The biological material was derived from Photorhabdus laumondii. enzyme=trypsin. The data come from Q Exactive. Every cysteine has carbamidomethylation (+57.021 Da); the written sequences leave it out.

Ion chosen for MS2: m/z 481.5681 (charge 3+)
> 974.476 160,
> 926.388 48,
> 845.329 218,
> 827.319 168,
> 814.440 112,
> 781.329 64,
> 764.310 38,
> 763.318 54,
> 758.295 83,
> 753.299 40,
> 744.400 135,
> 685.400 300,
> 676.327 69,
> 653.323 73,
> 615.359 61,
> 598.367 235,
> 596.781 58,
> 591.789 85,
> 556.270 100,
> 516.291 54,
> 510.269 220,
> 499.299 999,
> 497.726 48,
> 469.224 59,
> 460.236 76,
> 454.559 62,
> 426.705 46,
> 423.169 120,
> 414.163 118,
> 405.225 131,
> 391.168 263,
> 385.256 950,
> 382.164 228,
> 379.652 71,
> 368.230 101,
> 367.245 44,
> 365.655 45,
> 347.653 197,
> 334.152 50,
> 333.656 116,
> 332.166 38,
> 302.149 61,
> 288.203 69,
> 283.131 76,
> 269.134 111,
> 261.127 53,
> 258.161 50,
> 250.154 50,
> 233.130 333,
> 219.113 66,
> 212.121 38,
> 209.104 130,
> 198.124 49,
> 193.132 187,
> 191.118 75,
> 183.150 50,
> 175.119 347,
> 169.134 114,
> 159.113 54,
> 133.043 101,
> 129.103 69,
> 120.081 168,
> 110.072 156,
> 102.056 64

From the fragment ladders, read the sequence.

Precursor m/z 481.5681, charge 3+, neutral mass 1441.682 Da.

The y series is read from the C-terminus and starts from water plus a proton (19.018):
y1 175.119: +156.101 = R
y2 288.203: +113.084 = L/I
y3 385.256: +97.053 = P
y4 499.299: +114.043 = N
y5 598.367: +99.068 = V
y6 685.400: +87.033 = S
y7 814.440: +129.040 = E
y8 974.476: +160.036 = C(+57.02)
Step from the final y ion to the whole peptide (MH+): 468.21 = a gap (residues unknown)

In the b series, reading runs from the N-terminus and begins at a proton (1.007):
b2 261.127: +260.120 = a mass that would fit L/I + M(+15.99), or P + Y
b3 332.166: +71.039 = A
b4 469.224: +137.058 = H
b6 758.295: +289.071 = a mass that would fit C(+57.02) + E
b7 845.329: +87.034 = S

Reading, N- to C-terminus: [260.120 Da]AHCESVNPLR (unresolved stretches are given as masses). Each L may be isoleucine.

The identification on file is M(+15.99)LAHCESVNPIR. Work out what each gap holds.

260.120 Da is M(+15.99)L, whose residues add up to 260.119.
Calculated mass 1441.681 Da; observed 1441.682 Da.

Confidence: high
What each peak is: 102.056 = imm. E; 110.072 = imm. H; 133.043 = imm. C(cam); 175.119 = y1; 193.132 = y3++; 209.104 = internal AH; 233.130 = a2; 250.154 = y4++; 261.127 = b2; 288.203 = y2; 332.166 = b3; 367.245 = y3-H2O; 368.230 = y3-NH3; 379.652 = b6++; 385.256 = y3; 405.225 = b4-CH4SO; 414.163 = b7-H2O++; 423.169 = b7++; 460.236 = prec-CH4SO+++; 469.224 = b4; 499.299 = y4; 556.270 = y9++; 591.789 = y10++; 598.367 = y5; 685.400 = y6; 758.295 = b6; 781.329 = b7-CH4SO; 814.440 = y7; 827.319 = b7-H2O; 845.329 = b7; 926.388 = b8-H2O; 974.476 = y8